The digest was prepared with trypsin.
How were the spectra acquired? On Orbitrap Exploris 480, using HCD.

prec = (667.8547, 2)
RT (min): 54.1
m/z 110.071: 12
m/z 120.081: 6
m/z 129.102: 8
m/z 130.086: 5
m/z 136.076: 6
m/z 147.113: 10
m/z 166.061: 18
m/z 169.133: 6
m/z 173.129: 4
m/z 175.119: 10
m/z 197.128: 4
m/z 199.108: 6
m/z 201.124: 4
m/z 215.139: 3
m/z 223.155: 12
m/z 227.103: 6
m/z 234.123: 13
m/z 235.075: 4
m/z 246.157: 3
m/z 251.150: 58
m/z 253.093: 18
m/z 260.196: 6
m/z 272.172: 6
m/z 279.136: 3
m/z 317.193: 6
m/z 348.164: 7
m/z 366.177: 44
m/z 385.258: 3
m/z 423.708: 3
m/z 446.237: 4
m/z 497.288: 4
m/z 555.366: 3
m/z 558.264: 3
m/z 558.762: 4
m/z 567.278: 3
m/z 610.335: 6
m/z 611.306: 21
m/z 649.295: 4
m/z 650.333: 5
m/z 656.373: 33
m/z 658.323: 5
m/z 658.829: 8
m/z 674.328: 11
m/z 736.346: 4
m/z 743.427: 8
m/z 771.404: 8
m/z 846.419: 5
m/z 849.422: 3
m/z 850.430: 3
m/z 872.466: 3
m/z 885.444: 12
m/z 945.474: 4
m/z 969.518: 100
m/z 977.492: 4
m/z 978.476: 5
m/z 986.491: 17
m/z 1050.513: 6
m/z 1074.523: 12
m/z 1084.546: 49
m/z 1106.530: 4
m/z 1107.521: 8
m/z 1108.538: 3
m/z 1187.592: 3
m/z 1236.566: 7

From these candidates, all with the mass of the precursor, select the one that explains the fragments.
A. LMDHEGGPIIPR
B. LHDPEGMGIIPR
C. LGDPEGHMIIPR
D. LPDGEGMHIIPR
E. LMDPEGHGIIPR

LHDPEGMGIIPR, choice B. Matches among the b and y ions: 4 for A, 12 for B, 4 for C, 4 for D and 5 for E.

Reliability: 90%
Peak labels: 110.07 immonium H, 175.12 y1, 199.11 internal PE-CO, 223.16 a2, 227.10 internal PE, 251.15 b2, 253.09 internal HD, 272.17 y2, 348.16 b3-H2O, 366.18 b3, 385.26 y3, 555.37 y5, 611.31 y11++, 649.30 b6, 743.43 y7, 872.47 y8, 969.52 y9, 1084.55 y10